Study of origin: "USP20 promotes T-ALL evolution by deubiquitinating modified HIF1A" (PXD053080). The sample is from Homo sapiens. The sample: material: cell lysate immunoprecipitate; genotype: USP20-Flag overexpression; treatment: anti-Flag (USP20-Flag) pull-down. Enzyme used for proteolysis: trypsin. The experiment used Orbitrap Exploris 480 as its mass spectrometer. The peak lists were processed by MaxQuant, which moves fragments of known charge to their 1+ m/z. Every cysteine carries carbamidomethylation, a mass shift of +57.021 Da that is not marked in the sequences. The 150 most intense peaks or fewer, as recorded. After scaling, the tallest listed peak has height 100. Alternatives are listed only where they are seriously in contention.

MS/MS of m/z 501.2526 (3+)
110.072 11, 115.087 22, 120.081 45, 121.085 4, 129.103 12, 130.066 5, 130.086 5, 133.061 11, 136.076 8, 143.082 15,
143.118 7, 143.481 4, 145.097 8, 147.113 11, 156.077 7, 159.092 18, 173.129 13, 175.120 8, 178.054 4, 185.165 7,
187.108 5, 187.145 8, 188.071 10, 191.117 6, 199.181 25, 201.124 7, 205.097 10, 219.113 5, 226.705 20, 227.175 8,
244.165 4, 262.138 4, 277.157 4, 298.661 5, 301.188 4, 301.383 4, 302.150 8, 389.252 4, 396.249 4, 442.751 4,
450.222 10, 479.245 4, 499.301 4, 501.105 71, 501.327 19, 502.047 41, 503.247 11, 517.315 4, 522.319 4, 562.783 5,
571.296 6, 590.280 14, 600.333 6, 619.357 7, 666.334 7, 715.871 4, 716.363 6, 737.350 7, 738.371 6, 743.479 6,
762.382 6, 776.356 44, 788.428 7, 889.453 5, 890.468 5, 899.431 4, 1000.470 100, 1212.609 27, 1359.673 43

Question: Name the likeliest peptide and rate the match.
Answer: AAFAELHNCIIDK
Conf.: 0.99

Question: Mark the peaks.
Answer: y1 (147.113), y2 (262.138), y6 (762.382), y7 (899.431), y7++ (450.222), y9++ (571.296), y10 (1212.609), y11 (1359.673), y12++ (715.871), b2 (143.082), y1-H2O (129.103), y1-NH3 (130.086), y9-NH3++ (562.783), a2 (115.087), imm. H (110.072), imm. F (120.081), imm. F isotope (121.085)

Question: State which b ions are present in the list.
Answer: b2.

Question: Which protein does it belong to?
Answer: SPATS2-like protein (SPATS2L, Q9NUQ6), residues 255 to 267.

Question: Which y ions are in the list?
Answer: y1, y2, y6, y7, y9, y10, y11 and y12.